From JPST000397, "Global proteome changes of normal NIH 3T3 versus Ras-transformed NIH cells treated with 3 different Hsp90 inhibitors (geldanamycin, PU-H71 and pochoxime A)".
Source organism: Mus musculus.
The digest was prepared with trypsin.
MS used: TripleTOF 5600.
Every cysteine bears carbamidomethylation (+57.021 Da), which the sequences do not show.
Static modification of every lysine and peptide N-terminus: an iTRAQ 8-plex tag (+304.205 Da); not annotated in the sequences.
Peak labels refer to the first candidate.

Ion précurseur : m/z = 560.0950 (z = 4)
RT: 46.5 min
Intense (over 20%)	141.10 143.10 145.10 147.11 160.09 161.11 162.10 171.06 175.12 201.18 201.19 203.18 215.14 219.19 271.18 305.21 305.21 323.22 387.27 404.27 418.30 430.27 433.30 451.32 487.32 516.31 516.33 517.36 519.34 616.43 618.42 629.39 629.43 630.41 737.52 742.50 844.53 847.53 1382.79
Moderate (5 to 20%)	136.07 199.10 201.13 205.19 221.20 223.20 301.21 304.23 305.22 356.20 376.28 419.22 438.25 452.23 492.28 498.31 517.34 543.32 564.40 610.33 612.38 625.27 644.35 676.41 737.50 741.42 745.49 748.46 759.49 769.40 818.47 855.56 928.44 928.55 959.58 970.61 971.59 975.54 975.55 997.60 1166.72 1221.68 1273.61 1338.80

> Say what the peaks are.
{"y1 +R": 175.12, "y3 +VL": 387.27, "y4 +E": 516.31, "y5 +L": 629.39, "y7 +LI": 855.56, "y8 +D": 970.61, "b1 +K": 737.52, "b5": 1166.72, "b7 +TD": 1382.79, "b8^2 +L": 748.46, "y2-NH3": 271.18, "y4-H2O": 498.31, "y5-NH3": 612.38, "intact tag": 305.21}

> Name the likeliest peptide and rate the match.
#1 KLTTNTDLILEVLR (99%)

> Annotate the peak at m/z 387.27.
The peak at m/z 387.27 comes from y3, that is, the last 3 residues (VLR), charge 1+.

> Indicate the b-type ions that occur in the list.
b1, b5, b7 and b8.

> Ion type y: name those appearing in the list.
y1, y3, y4, y5, y7 and y8.